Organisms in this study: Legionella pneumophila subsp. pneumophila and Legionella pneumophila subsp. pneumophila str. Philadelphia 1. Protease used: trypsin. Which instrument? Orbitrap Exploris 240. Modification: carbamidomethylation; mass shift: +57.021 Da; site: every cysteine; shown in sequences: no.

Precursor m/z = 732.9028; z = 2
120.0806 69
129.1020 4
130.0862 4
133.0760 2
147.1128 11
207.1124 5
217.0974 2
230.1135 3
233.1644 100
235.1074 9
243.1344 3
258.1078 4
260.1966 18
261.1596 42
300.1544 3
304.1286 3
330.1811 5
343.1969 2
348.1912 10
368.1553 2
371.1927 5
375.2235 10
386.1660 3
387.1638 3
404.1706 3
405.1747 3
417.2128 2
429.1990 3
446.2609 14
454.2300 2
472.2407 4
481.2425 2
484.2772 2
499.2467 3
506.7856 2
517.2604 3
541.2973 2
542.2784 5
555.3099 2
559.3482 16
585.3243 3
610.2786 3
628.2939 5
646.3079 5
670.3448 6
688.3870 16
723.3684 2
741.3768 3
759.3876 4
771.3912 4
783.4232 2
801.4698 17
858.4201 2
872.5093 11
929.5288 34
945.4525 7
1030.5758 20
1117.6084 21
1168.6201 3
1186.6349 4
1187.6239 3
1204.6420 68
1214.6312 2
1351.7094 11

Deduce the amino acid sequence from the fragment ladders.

The precursor, m/z 732.9028 with charge state 2+, has neutral mass 1463.791 Da.

y series from the C-terminal end, starting value H2O + H+ (19.018):
y1 147.1128: +128.0950 = K
y2 260.1966: +113.0838 = L/I
y3 375.2235: +115.0269 = D
y4 446.2609: +71.0374 = A
y5 559.3482: +113.0873 = L/I
y6 688.3870: +129.0388 = E
y7 801.4698: +113.0828 = L/I
y8 872.5093: +71.0395 = A
y9 929.5288: +57.0195 = G
y10 1030.5758: +101.0470 = T
y11 1117.6084: +87.0326 = S
y12 1204.6420: +87.0336 = S
y13 1351.7094: +147.0674 = F
MH+ minus the last y ion: 113.09 = L/I

The b ions, taken from the N-terminus, build up from a proton (1.007):
b2 261.1596: +260.1523 = a gap that could be F + L/I
b3 348.1912: +87.0316 = S

The peptide in the match is IFSSTGALELADIK, at 1463.787 Da by calculation. The masses do not tell L from I, so that choice is not read from the ladders.

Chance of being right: 99%
Peak assignments: 120.0806 -> imm. F | 129.1020 -> y1-H2O | 130.0862 -> y1-NH3 | 147.1128 -> y1 | 207.1124 -> int. FS-CO | 217.0974 -> int. FS-H2O | 230.1135 -> int. TGA | 233.1644 -> a2 | 235.1074 -> int. FS | 243.1344 -> int. LE | 260.1966 -> y2 | 261.1596 -> b2 | 300.1544 -> int. LAD | 330.1811 -> b3-H2O | 343.1969 -> int. TGAL | 348.1912 -> b3 | 371.1927 -> int. GALE | 375.2235 -> y3 | 417.2128 -> b4-H2O | 429.1990 -> int. ELAD | 446.2609 -> y4 | 506.7856 -> y10-H2O^2 | 559.3482 -> y5 | 688.3870 -> y6 | 801.4698 -> y7 | 872.5093 -> y8 | 929.5288 -> y9 | 1030.5758 -> y10 | 1117.6084 -> y11 | 1186.6349 -> y12-H2O | 1187.6239 -> y12-NH3 | 1204.6420 -> y12 | 1351.7094 -> y13